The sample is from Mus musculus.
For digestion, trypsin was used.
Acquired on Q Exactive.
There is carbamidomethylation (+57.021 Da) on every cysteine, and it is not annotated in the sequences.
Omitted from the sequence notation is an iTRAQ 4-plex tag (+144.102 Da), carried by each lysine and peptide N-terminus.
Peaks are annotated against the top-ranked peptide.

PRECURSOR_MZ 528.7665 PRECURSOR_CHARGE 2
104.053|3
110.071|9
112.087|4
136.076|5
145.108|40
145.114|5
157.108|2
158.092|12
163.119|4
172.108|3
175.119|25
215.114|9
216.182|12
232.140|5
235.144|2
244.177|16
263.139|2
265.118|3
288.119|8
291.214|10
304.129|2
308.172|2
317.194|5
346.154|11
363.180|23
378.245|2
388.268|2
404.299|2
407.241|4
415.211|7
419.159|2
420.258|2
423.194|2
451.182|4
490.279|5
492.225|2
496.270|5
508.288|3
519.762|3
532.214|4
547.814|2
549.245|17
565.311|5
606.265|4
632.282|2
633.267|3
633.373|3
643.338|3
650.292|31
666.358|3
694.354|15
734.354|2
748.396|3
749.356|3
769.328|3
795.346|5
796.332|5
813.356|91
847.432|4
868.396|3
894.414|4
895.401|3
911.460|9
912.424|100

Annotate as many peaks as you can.
104.053 immonium M
112.087 immonium R-NH3
136.076 immonium Y
145.108 whole tag
157.108 y1-H2O
158.092 y1-NH3
175.119 y1
215.114 y2-NH3
216.182 a1
232.140 y2
244.177 b1
265.118 internal-YT
288.119 internal-TGE
346.154 y3-NH3
363.180 y3
407.241 b2
419.159 internal-TGEM
451.182 internal-YTGE
490.279 b3-H2O
492.225 y4
508.288 b3
519.762 p-H2O^2
532.214 y5-NH3
549.245 y5
565.311 b4
632.282 y6-H2O
633.267 y6-NH3
650.292 y6
666.358 a5
694.354 b5
795.346 y7-H2O
796.332 y7-NH3
813.356 y7

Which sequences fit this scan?
- VYTGEMGR - 99%